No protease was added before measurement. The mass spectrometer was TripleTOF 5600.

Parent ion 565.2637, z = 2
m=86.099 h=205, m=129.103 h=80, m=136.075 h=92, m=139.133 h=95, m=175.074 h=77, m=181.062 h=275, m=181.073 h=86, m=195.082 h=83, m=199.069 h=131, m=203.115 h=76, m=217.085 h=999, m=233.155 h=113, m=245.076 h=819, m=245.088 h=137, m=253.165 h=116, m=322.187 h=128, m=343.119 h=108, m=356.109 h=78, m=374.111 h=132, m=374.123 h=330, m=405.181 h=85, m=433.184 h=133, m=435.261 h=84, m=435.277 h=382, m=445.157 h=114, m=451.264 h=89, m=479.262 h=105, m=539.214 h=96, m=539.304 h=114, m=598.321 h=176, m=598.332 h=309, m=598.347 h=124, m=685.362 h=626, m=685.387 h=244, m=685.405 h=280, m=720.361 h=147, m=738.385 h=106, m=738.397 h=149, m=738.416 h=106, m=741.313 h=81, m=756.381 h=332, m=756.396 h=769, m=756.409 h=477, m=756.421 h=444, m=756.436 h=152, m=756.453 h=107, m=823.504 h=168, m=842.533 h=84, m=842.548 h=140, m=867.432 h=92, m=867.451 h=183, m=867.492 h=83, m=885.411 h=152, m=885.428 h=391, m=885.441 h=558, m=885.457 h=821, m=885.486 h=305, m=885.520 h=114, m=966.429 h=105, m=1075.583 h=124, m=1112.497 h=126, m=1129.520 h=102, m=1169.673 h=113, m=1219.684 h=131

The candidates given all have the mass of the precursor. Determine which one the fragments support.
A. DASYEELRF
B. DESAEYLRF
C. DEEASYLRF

Choice C, DEEASYLRF.

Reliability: confident
Explained peaks:
mz,ion
217.085,a2
245.076,b2
685.362,y5
885.441,y7
756.409,y6
435.277,y3
374.123,b3
598.332,y4
86.099,imm(L/I)
738.397,y6-H2O
322.187,y2
445.157,b4
1129.520,prec
136.075,imm(Y)
867.432,y7-H2O
356.109,b3-H2O